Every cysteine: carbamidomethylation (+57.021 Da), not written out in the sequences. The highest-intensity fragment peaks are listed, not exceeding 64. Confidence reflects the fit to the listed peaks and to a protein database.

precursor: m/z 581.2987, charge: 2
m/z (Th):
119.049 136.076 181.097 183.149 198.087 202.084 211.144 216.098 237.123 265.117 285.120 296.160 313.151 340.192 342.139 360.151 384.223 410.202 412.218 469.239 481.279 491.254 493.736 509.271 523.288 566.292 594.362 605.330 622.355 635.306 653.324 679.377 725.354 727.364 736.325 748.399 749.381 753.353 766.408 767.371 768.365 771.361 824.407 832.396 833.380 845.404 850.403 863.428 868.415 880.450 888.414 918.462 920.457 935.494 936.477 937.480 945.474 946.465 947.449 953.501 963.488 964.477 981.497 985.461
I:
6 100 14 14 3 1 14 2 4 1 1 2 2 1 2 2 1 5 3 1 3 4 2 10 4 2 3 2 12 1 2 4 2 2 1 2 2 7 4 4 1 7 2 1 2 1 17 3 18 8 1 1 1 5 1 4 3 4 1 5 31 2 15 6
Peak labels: 181.097 (y1); 753.353 (y7); 211.144 (b2); 523.288 (b5); 622.355 (b6); 679.377 (b7); 766.408 (b8); 880.450 (b9); 981.497 (b10); 736.325 (y7-NH3); 605.330 (b6-NH3); 748.399 (b8-H2O); 749.381 (b8-NH3); 863.428 (b9-NH3); 963.488 (b10-H2O); 964.477 (b10-NH3); 183.149 (a2); 594.362 (a6); 953.501 (a10); 198.087 (internal TN-H2O); 202.084 (internal SN); 216.098 (internal TN); 296.160 (internal PPT); 313.151 (internal PTN); 360.151 (internal GSNT); 410.202 (internal PPTN); 412.218 (internal PTNV); 469.239 (internal PTNVG); 509.271 (internal PPTNV); 566.292 (internal PPTNVG); 136.076 (Imm-Y)
Matches:
1. LPPTNVGSNTY-(amid), 0.95
Modifications: amidation on the C-terminus; Molecular formula: C51H80N14O17; Theoretical neutral mass: 1160.5826 Da; Share of listed intensity explained: 71%

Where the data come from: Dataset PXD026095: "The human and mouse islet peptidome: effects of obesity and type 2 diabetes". Species in the dataset: Homo sapiens and Mus musculus. These are peptides measured without any protease digest. Spectrometer: Q Exactive.